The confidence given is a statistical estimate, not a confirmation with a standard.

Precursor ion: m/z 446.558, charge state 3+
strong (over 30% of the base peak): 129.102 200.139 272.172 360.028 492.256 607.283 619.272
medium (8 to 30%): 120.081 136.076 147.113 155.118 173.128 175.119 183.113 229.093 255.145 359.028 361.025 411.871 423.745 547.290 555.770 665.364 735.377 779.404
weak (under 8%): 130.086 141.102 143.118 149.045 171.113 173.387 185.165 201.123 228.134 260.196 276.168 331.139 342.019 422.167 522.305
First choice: NIGGNFKN[Deamidated]GYPR (firm)
Intensity explained: 52%; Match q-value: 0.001; Observed mass: 1336.652 Da; Order not shown by the fragments: N1-I2, G3-F6, G9-Y10
Peaks accounted for: 120.081 -> immonium F, 136.076 -> immonium Y, 143.118 -> internal IG-CO, 171.113 -> internal IG, 175.119 -> y1, 200.139 -> a2, 228.134 -> b2, 229.093 -> internal GGN, 255.145 -> y2-NH3, 272.172 -> y2, 276.168 -> internal FK, 492.256 -> y4, 555.770 -> y10(2+), 607.283 -> y5, 735.377 -> y6

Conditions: Sample details: organism: human gut microbiota; material: fecal microbes (stool). The digesting enzyme was trypsin. Which instrument and fragmentation? Orbitrap Fusion and HCD.